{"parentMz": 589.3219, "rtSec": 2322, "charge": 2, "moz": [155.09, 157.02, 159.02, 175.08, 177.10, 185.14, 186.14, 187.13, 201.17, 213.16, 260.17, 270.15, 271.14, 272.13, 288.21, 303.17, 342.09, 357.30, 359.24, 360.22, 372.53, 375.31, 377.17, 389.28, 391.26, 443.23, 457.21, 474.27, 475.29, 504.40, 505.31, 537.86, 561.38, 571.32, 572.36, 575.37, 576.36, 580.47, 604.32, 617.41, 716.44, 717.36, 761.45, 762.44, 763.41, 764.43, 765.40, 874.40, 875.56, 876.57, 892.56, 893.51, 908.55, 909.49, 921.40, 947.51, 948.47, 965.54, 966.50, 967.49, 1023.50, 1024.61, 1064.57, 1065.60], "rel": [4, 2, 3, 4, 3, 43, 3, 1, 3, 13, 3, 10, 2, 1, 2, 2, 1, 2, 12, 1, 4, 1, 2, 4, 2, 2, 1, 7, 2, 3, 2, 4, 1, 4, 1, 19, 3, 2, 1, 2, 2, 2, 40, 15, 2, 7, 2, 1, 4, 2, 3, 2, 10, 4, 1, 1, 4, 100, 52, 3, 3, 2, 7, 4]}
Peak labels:
175.08 → y1 +R
288.21 → y2 +I
359.24 → y3 +A
474.27 → y4 +D
575.37 → y5 +T
761.45 → y6 +W
908.55 → y7 +F
965.54 → y8 +G
1064.57 → y9 +V
213.16 → b2 +LV
270.15 → b3 +G
948.47 → y8-NH3
185.14 → a2
389.28 → a4
159.02 → imm W
360.22 → y3 isotope
475.29 → y4 isotope
576.36 → y5 isotope
762.44 → y6 isotope
909.49 → y7 isotope
966.50 → y8 isotope
1065.60 → y9 isotope
Best match: LVGFWTDAIR
Reliability: almost certain, 99%
Elemental formula: C56H84N14O14 | Monoisotopic mass: 1176.6291 Da | Precursor error: +0.1 ppm | Explained intensity: 78% | Order not shown by the fragments: none

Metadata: Conditions of this sample: organism: enrichment culture (Acetobacterium wieringae and Comamonas sp.); material: cells; medium: H2/bicarbonate minimal medium; treatment: no isoprene; time: 10 days. Proteins were proteolysed with trypsin. Recorded with HCD fragmentation (instrument: Orbitrap Fusion Lumos). Fragment m/z values are accurate only to about 0.5.